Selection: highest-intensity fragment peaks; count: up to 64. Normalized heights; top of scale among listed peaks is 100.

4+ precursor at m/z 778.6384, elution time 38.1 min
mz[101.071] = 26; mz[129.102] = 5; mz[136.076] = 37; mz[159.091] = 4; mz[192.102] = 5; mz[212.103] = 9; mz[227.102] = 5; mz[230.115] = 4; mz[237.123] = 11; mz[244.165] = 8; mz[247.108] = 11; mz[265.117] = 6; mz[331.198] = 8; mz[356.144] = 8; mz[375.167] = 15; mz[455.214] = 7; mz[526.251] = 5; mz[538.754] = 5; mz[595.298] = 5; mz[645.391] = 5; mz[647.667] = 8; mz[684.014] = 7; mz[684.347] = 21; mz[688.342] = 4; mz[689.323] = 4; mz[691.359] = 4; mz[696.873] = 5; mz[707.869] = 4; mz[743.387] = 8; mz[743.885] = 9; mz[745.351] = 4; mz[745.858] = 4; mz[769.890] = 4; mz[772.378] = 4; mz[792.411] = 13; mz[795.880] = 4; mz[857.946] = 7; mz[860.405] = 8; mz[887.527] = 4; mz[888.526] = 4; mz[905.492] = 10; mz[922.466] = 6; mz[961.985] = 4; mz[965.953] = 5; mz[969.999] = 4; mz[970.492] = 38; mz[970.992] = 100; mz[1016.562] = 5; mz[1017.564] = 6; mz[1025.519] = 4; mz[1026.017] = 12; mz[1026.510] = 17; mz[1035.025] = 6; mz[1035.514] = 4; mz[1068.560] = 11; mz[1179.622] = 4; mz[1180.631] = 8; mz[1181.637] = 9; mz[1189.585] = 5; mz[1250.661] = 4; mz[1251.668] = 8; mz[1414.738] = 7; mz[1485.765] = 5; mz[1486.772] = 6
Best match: KPSYHMFNALWNTEPNIYITSQTLDK
Confidence: 90%
Modifications: none | Chemical formula: C142H211N35O42S | Theoretical neutral mass: 3110.5172 Da | Precursor mass error: +2.4 ppm | Bond coverage: 11 of 25 | Observed mass: 3110.524 Da | Order not shown by the fragments: K1-A9, P15-N16, S21-K26
Assigned peaks: 101.07 -> immonium Q, 129.10 -> y(1)-18, 136.08 -> immonium Y, 159.09 -> immonium W, 230.12 -> b(4)-17^2, 538.75 -> b(9)^2, 595.30 -> b(10)^2, 688.34 -> b(11)^2, 691.36 -> y(6), 696.87 -> y(12)^2, 745.35 -> b(12)^2, 745.86 -> b(12)^2+i, 792.41 -> y(7), 795.88 -> b(13)^2, 860.41 -> b(14)^2, 905.49 -> y(8), 961.99 -> y(16)^2, 965.95 -> b(16)^2, 1068.56 -> y(9), 1181.64 -> y(10), 1189.59 -> b(10)

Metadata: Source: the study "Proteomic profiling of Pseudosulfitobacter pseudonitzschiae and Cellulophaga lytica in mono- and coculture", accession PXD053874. The study covers Cellulophaga lytica and Pseudosulfitobacter pseudonitzschiae. Cells harvested from RMAR agar plates, lysed in SDS/DTT buffer by sonication, digested using protein aggregation capture on microparticles; nano-LC (nLC1000) Orbitrap Exploris 480 data-dependent MS/MS, label-free quantification with MaxQuant. Sample conditions: material: cells from agar colonies; medium: RMAR agar (1.2% agar). Digest: trypsin. These are HCD spectra acquired on Orbitrap Exploris 480.